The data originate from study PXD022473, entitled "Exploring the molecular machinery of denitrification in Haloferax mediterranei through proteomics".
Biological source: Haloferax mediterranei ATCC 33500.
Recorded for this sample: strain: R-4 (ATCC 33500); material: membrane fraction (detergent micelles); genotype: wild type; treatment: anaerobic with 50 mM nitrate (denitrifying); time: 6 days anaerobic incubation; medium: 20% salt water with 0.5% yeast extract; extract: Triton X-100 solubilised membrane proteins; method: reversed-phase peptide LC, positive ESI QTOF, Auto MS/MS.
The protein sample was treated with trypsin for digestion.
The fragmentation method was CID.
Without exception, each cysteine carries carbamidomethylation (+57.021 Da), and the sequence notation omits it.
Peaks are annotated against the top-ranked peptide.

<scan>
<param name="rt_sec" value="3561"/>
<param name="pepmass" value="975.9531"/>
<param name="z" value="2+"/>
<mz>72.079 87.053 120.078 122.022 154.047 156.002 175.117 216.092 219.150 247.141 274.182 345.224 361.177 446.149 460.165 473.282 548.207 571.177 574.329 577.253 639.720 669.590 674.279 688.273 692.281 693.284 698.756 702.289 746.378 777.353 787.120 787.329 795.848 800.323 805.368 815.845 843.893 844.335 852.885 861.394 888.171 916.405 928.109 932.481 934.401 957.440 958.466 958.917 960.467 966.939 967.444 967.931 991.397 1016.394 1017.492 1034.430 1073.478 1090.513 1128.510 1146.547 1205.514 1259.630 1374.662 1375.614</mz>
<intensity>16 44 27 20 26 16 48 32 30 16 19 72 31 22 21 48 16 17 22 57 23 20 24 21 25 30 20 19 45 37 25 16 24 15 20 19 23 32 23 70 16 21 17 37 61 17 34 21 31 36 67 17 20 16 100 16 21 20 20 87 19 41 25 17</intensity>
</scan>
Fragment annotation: y1 at 175.117; y2 at 274.182; y3 at 345.224; y4 at 473.282; y5 at 574.329; y7 at 746.378; y8 at 861.394; y9 at 960.467; y10 at 1017.492; y11 at 1146.547; y12 at 1259.630; y13 at 1374.662; y16^2 at 852.885; b2 at 247.141; b5 at 577.253; b6 at 692.281; b7 at 805.368; b8 at 934.401; b10 at 1090.513; b11 at 1205.514; y11-H2O at 1128.510; y16-H2O^2 at 843.893; b6-H2O at 674.279; b8-H2O at 916.405; b10-NH3 at 1073.478; a2 at 219.150; prec-H2O^2 at 966.939; prec-NH3^2 at 967.444; int(NTDD) at 446.149; immonium V at 72.079; immonium F at 120.078
Possible identities:
#1 VFNTDDLEGVDGDTQAVR [confident]
PTMs: none
Calculated mass: 1949.8967 Da
Precursor error: -2.6 ppm
Intensity explained: 61%
Cleavages seen: 13 of 17
Protein's organism: Haloferax mediterranei
Order not shown by the fragments: V1-F2, N3-D5, G12-D13